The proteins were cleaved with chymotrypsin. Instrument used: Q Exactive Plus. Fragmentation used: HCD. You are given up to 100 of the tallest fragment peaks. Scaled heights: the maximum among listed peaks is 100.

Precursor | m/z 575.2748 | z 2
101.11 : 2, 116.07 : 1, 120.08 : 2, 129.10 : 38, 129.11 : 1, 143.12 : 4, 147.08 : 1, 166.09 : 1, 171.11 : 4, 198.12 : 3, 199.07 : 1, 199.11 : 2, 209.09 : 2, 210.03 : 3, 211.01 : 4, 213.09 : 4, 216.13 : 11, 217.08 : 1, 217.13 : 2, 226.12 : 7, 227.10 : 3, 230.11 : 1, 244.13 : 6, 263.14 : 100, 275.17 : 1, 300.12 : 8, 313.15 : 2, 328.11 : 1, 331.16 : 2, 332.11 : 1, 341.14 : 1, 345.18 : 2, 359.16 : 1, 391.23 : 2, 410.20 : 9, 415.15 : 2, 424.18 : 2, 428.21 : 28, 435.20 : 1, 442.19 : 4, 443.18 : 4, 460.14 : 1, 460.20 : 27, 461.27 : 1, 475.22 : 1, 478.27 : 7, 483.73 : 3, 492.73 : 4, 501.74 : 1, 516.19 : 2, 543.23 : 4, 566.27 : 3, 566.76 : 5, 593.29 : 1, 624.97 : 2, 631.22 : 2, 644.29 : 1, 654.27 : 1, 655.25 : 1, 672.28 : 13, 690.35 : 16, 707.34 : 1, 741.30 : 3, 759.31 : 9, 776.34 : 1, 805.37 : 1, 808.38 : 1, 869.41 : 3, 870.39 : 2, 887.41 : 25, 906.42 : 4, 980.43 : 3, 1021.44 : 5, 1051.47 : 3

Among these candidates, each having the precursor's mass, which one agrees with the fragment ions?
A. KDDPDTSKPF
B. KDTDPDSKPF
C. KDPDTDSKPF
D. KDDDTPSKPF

Candidate B, KDTDPDSKPF. Matching b and y ions: 12 for A, 16 for B, 12 for C and 12 for D.

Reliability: 99%
Fragment matches: 263.14 (y2), 428.21 (int PDSK), 460.20 (b4), 887.41 (b8), 690.35 (y6), 672.28 (b6), 216.13 (a2), 759.31 (b7), 300.12 (int PDS), 478.27 (y4), 226.12 (b2-H2O), 244.13 (b2), 566.76 (precursor-NH3²⁺), 1021.44 (y9), 442.19 (b4-H2O), 492.73 (b9²⁺), 443.18 (b4-NH3), 213.09 (int DP), 906.42 (y8), 566.27 (precursor-H2O²⁺), 869.41 (b8-H2O), 741.30 (b7-H2O), 483.73 (b9-H2O²⁺), 227.10 (b2-NH3), 345.18 (b3), 870.39 (b8-NH3), 391.23 (y3), 101.11 (a1), 331.16 (int DSK), 415.15 (int DPDS), 120.08 (F immonium), 313.15 (int DSK-H2O), 805.37 (y7), 655.25 (b6-NH3), 654.27 (b6-H2O), 332.11 (int DTD), 217.08 (int DT), 593.29 (y5), 328.11 (int DPD), 166.09 (y1), 644.29 (a6), 199.07 (int DT-H2O), 435.20 (b8-H2O²⁺)